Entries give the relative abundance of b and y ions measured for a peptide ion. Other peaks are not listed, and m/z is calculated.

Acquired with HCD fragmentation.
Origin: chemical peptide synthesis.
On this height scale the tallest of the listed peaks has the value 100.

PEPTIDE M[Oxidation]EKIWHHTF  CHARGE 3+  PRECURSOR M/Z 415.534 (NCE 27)
166.086	100	y1
267.134	55	y2
271.130	7	y4^2+
277.085	9	b2
352.675	5	b5^2+
364.169	16	y5^2+
404.193	39	y3
405.180	14	b3
420.711	44	y6^2+
421.205	33	b6^2+
484.759	26	y7^2+
489.734	30	b7^2+
518.264	38	b4
540.258	66	b8^2+
541.252	54	y4
549.280	84	y8^2+
704.344	11	b5
727.331	23	y5
840.415	6	y6
841.403	36	b6

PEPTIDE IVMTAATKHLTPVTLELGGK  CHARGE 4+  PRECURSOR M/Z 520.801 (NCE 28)
147.113	12	y1
187.624	7	y4^2+
204.134	10	y2
213.160	86	b2
252.145	2	y5^2+
261.156	55	y3
308.687	17	y6^2+
344.200	5	b3
359.211	13	y7^2+
374.240	67	y4
389.890	4	b11^3+
422.241	19	b12^3+
422.247	19	y12^3+
445.248	6	b4
455.264	5	b13^3+
457.271	90	y9^2+
477.265	8	b9^2+
488.946	7	b14^3+
503.282	91	y5
507.795	6	y10^2+
516.285	29	b5
533.807	5	b10^2+
579.668	3	y17^3+
584.331	31	b11^2+
587.322	7	b6
616.366	65	y6
623.349	40	y18^3+
632.858	10	b12^2+
656.371	13	y19^3+
682.392	30	b13^2+
717.414	100	y7
732.916	35	b14^2+
747.438	3	y14^2+
782.956	5	y15^2+
789.458	9	b15^2+
816.483	8	y8
818.475	12	y16^2+
853.979	11	b16^2+
868.999	13	y17^2+
913.535	32	y9
1066.608	3	b10
1167.655	6	b11

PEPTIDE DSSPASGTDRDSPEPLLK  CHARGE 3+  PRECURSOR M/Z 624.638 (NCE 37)
147.113	51	y1
203.066	21	b2
260.197	65	y2
373.281	3	y3
470.334	68	y4
527.798	13	y9^2+
635.836	3	y11^2+
664.346	27	y12^2+
696.429	6	y6
707.862	100	y13^2+
743.381	97	y14^2+
783.461	12	y7
791.907	64	y15^2+
835.423	14	y16^2+
898.488	3	y8
1054.589	2	y9
1327.685	2	y12
1414.717	3	y13

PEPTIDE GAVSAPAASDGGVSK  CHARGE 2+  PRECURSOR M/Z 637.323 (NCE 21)
129.066	1	b2
147.113	1	y1
228.134	8	b3
234.145	1	y2
315.166	7	b4
386.203	31	b5
444.725	15	y10^2+
447.256	1	y5
480.243	4	y11^2+
483.256	1	b6
523.759	3	y12^2+
554.293	1	b7
562.283	1	y6
573.293	7	y13^2+
625.330	2	b8
649.315	4	y7
720.352	3	y8
791.389	2	y9
827.389	1	b10
888.442	100	y10
959.479	8	y11
1046.511	14	y12

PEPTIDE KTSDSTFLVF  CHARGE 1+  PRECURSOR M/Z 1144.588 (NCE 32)
166.086	2	y1
230.150	9	b2
265.155	4	y2
317.182	11	b3
432.209	66	b4
519.241	21	b5
620.289	31	b6
767.357	76	b7
880.441	100	b8
979.509	58	b9

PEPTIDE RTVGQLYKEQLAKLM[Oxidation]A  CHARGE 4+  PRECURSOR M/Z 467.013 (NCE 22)
207.627	3	b4^2+
237.090	2	y2
258.156	9	b2
271.656	12	b5^2+
328.198	5	b6^2+
331.699	2	y6^2+
350.174	3	y3
357.224	25	b3
401.888	1	b10^3+
404.222	5	y10^3+
414.246	30	b4
441.916	10	y11^3+
460.250	2	y8^2+
463.261	3	b12^3+
478.269	10	y4
484.602	2	y12^3+
524.297	15	y9^2+
538.298	7	b9^2+
542.305	59	b5
543.654	3	b14^3+
549.307	32	y5
592.666	6	b15^3+
602.328	25	b10^2+
605.829	100	y10^2+
655.389	7	b6
658.870	3	b11^2+
662.371	80	y11^2+
726.400	2	y12^2+
754.911	3	y13^2+
790.449	2	y7
818.452	3	b7
919.492	3	y8